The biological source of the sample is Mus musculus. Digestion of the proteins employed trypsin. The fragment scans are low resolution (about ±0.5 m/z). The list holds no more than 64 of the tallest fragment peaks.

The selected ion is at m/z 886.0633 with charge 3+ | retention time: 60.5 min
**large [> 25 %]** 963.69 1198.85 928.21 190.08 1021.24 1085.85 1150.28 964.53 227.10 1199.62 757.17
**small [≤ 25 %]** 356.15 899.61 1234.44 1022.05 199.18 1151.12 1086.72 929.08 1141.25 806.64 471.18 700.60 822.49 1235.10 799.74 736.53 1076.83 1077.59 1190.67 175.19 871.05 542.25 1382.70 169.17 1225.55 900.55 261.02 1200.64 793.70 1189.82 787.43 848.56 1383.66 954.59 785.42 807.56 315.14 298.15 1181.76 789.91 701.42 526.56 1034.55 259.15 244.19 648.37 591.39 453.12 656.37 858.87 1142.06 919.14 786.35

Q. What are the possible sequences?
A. [Acetyl]-M[Oxidation]APEEDAGGEVLGGSFWEAGNYRR
Assignment confidence: high

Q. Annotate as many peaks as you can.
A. y18^2+ = 963.69, y22^2+ = 1198.85, y17^2+ = 928.21, b1 = 190.08, y19^2+ = 1021.24, y20^2+ = 1085.85, y21^2+ = 1150.28, y13^2+ = 757.17, y16^2+ = 899.61, y23^2+ = 1234.44, y21-H2O^2+ = 1141.25, y14^2+ = 806.64, y12^2+ = 700.60, y22^3+ = 799.74, y6 = 736.53, y1 = 175.19, y15^2+ = 871.05, y12-NH3 = 1382.70, y23-NH3^2+ or y23-H2O^2+ = 1225.55, b2 = 261.02, y12-NH3 iso1 = 1383.66, y18-H2O^2+ = 954.59, y8-NH3 = 1034.55, y5-NH3 = 648.37, y4-NH3 = 591.39, y17-H2O^2+ = 919.14

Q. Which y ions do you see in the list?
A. y1, y6, y12, y13, y14, y15, y16, y17, y18, y19, y20, y21, y22 and y23.

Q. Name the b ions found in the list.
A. b1 and b2.

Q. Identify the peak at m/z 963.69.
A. The peak at m/z 963.69 comes from y18^2+, that is, the last 18 residues (AGGEVLGGSFWEAGNYRR), charge 2+.

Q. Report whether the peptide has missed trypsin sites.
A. 1 found, after R23.